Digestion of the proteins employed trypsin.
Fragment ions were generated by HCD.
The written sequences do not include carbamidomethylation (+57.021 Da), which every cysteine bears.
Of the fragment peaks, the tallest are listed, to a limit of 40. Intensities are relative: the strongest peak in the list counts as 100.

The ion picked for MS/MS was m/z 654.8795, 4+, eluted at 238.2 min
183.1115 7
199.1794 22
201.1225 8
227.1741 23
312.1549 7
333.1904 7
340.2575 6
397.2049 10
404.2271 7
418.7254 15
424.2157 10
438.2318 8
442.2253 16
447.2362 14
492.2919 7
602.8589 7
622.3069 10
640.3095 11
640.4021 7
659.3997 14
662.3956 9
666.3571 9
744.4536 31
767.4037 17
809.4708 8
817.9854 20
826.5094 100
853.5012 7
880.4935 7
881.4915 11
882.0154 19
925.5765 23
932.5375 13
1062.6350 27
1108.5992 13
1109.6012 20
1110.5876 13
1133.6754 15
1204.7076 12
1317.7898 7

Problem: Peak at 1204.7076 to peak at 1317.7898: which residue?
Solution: Delta = 113.0822; match: leucine or isoleucine (L/I) (residue mass 113.0841).

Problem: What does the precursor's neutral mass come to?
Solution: 2615.489 Da; that is (m/z − 1.00728) times 4.

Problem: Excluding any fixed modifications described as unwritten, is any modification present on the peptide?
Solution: No modification to report.

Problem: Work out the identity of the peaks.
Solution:
199.1794	internal-IL-CO
227.1741	internal-IL
312.1549	internal-DVP
424.2157	b4-H2O
442.2253	b4
602.8589	y11++
659.3997	y12++
744.4536	y14++
809.4708	y15-NH3++
817.9854	y15++
826.5094	y7
853.5012	y16++
882.0154	y17++
925.5765	y8
932.5375	y18++
1062.6350	y9
1133.6754	y10
1204.7076	y11
1317.7898	y12

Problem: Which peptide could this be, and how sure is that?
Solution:
#1 QVDVPTLTGAFGILAAHVPTLQVLR	firm

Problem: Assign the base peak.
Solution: Peak m/z 826.5094 -> y7: the last 7 residues (PTLQVLR), charge 1+.

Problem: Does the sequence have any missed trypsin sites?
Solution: Zero missed sites.

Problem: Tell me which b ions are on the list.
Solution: b4.